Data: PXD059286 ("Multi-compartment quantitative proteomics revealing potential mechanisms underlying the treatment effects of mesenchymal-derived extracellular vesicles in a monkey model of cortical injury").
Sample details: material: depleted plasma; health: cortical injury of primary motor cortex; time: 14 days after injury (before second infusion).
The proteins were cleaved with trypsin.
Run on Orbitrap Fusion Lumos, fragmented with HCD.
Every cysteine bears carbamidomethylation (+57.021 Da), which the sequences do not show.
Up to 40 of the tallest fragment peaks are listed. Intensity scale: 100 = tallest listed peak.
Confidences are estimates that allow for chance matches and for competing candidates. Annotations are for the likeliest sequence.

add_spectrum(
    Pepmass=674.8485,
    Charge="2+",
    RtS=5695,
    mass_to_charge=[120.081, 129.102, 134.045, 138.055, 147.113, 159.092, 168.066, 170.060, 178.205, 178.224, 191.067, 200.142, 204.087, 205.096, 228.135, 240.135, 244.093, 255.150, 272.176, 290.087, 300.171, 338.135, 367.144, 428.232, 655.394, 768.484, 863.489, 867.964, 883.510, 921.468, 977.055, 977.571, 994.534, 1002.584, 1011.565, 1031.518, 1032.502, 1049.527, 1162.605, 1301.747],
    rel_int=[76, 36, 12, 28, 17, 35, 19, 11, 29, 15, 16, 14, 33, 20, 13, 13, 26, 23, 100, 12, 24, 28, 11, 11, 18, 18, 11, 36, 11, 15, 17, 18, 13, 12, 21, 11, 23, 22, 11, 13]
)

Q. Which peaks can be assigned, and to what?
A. 134.045 = y1 +D, 191.067 = y2 +G, 338.135 = y3 +F, 921.468 = y8, 1049.527 = y9 +Q, 1162.605 = y10 +I, 300.171 = b2 +WI, 428.232 = b3 +Q, 655.394 = b5 +KV, 768.484 = b6 +I, 883.510 = b7 +D, 1011.565 = b8 +Q, 1031.518 = y9-H2O, 1032.502 = y9-NH3, 994.534 = b8-NH3, 272.176 = a2, 205.096 = internal-FG, 244.093 = internal-DQ, 120.081 = F immonium, 159.092 = W immonium

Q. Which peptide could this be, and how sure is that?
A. {"WIQKVIDQFGD": "99%"}

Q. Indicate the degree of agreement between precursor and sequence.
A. Compared with the calculated m/z (674.8484), the error amounts to +0.1 ppm.

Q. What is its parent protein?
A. Prothrombin (EGK_06305, G7NDG8), residues 610 to 620; the same sequence is also encoded elsewhere (other genes: 1).

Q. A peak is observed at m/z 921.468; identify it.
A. m/z 921.468 = y8; the last 8 residues (KVIDQFGD), charge 1+.

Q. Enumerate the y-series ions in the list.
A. y1, y2, y3, y8, y9 and y10.